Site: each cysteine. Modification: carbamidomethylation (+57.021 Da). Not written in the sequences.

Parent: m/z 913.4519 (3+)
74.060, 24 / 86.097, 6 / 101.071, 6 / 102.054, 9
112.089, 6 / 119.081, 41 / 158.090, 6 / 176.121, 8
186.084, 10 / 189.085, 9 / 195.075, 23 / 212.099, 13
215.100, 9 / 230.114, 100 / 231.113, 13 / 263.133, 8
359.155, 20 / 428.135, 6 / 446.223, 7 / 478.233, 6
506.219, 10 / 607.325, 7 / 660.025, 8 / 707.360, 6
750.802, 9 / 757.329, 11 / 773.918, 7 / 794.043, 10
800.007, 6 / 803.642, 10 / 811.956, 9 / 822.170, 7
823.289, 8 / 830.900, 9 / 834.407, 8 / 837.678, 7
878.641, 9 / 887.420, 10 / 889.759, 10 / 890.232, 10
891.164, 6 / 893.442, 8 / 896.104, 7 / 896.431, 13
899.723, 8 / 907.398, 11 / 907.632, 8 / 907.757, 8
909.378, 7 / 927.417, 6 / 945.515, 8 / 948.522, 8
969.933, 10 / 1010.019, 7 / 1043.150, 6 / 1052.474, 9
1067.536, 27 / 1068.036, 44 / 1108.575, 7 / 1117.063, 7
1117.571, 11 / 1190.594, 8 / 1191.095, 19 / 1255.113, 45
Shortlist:
#1 TQEFVDELDDKLDEIVNKLESMK (prob. 90%)
Modifications: none | Elemental formula: C118H192N28O44S | Calculated mass: 2737.3368 Da | Precursor error: -1.1 ppm | Cleavages seen: 9 of 22 | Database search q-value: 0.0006 | Protein: Transcriptional regulator (HFX_1141, I3R3P7) | Location: 70-92
Interpreted peaks:
74.06  y1(2+)
86.10  imm(L/I)
101.07  imm(Q)
102.05  imm(E)
212.10  b2-H2O
230.11  b2
359.16  b3
506.22  b4
773.92  y13(2+)
887.42  b15-NH3(2+)
945.52  y16(2+)
948.52  y8
1010.02  y17(2+)
1067.54  y18(2+)
1068.04  y18(2+) M+1
1108.58  y19-NH3(2+)
1117.06  y19(2+)
1117.57  y19(2+) M+1
1190.59  y20(2+)
1191.10  y20(2+) M+1
1255.11  y21(2+)

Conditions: Organism: Haloferax mediterranei ATCC 33500. Membrane pellet solubilised with Triton X-100, enriched by DEAE-Sepharose then Q-Sepharose; TCA precipitation, reduction, alkylation, trypsin in-solution digestion, C18 desalting; Agilent 1290 LC with AdvanceBio peptide mapping column, 6550 QTOF, positive ESI, Auto MS/MS top 20. Experimental condition: strain: R-4 (ATCC 33500); material: membrane fraction (detergent micelles); genotype: wild type; treatment: anaerobic with 50 mM nitrate (denitrifying); time: 6 days anaerobic incubation; medium: 20% salt water with 0.5% yeast extract; extract: Triton X-100 solubilised membrane proteins; method: reversed-phase peptide LC, positive ESI QTOF, Auto MS/MS. Proteolysis: trypsin. Note that fragmentation was by CID.